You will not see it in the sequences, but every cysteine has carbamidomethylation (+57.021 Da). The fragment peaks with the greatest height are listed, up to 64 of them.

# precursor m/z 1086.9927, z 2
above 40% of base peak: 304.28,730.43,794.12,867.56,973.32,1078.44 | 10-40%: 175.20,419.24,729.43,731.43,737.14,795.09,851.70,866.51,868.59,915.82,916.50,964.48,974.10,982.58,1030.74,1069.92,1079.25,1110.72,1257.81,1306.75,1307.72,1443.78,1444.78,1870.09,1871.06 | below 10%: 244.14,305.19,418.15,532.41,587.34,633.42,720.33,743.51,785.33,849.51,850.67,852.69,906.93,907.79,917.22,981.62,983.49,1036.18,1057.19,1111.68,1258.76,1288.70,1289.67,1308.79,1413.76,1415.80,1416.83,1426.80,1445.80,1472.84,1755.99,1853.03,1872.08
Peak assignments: 175.20 y1 | 304.28 y2 | 419.24 y3 | 532.41 y4 | 633.42 y5 | 730.43 y6 | 867.56 y7 | 982.58 y8 | 1110.72 y9 | 1257.81 y10 | 1472.84 y12 | 737.14 y12++ | 794.12 y13++ | 851.70 y14++ | 973.32 y16++ | 1030.74 y17++ | 587.34 b5 | 916.50 b8 | 1306.75 b11 | 1443.78 b12 | 1870.09 b16 | 849.51 y7-H2O | 850.67 y7-NH3 | 906.93 y15-H2O++ | 1288.70 b11-H2O | 1289.67 b11-NH3 | 1426.80 b12-NH3 | 1853.03 b16-NH3 | 1415.80 a12 | 1078.44 precursor-H2O++ | 731.43 y6 isotope | 868.59 y7 isotope | 983.49 y8 isotope | 1111.68 y9 isotope | 1258.76 y10 isotope | 1307.72 b11 isotope | 1871.06 b16 isotope
Peptide matches:
1) IN[Deamidated]NEDNSQFKDHPTLN[Deamidated]ER [tentative]
2) INN[Deamidated]EDNSQFKDHPTLN[Deamidated]ER [speculative]
3) INNEDN[Deamidated]SQFKDHPTLN[Deamidated]ER [speculative]
The site of the modification is ambiguous.
Protein match: Serine/threonine-protein kinase tousled-like 1 (TLK1, Q9UKI8) | Position in protein: 438-455 | Measured neutral mass: 2171.971 Da

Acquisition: Organism of origin: Homo sapiens. Sample conditions: strain: HEK293T; material: cells; treatment: tandem affinity purification with SFB-TLK1 bait; extract: streptavidin and S-protein affinity purified complexes. Cleavage enzyme: trypsin. Instrument: Orbitrap Fusion Lumos. Fragment tolerance: 0.5 m/z.